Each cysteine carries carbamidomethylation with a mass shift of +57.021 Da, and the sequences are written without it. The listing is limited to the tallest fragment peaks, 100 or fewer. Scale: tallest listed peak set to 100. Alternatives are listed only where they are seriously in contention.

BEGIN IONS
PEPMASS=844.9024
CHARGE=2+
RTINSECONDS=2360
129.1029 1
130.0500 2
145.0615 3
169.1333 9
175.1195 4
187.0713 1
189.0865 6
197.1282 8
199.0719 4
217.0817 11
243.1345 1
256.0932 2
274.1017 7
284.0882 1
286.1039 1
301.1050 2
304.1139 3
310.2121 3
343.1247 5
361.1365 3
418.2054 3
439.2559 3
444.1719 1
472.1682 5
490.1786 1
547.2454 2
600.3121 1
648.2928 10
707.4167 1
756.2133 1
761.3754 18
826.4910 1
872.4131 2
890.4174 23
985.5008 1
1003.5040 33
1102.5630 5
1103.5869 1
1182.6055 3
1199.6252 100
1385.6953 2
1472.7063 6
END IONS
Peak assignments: y1 at 175.1195, y3 at 418.2054, y4 at 547.2454, y5 at 648.2928, y6 at 761.3754, y7 at 890.4174, y8 at 1003.5040, y9 at 1102.5630, y10 at 1199.6252, y10²⁺ at 600.3121, y12 at 1385.6953, y13 at 1472.7063, b2 at 217.0817, b3 at 304.1139, b4 at 361.1365, b5 at 490.1786, y7-H2O at 872.4131, y8-H2O at 985.5008, y10-NH3 at 1182.6055, b2-H2O at 199.0719, b3-H2O at 286.1039, b4-H2O at 343.1247, b5-H2O at 472.1682, a2 at 189.0865, int(SG) at 145.0615, int(PV-CO) at 169.1333, int(GE) at 187.0713, int(PV) at 197.1282, int(LE) at 243.1345, int(ESG-H2O) at 256.0932, int(ESG) at 274.1017, int(PVL) at 310.2121, int(EPVL) at 439.2559
Top hit: SESGEPVLELTENER (0.99)
Modified residues: none | Elemental formula: C69H113N19O30 | Theoretical neutral mass: 1687.7901 Da | Explained intensity: 96% | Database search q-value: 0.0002 | Source protein: GrpE protein homolog (LOC551769, A0A7M7GSS6) | Protein's organism: Apis mellifera | Precursor neutral mass: 1687.790 Da | Residues whose order the peaks leave open: S1-E2, N13-E14

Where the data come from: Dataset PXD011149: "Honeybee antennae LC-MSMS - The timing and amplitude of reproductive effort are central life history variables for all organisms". organism=Apis mellifera. Proteolysis was carried out with trypsin. The measurements were made on Q Exactive.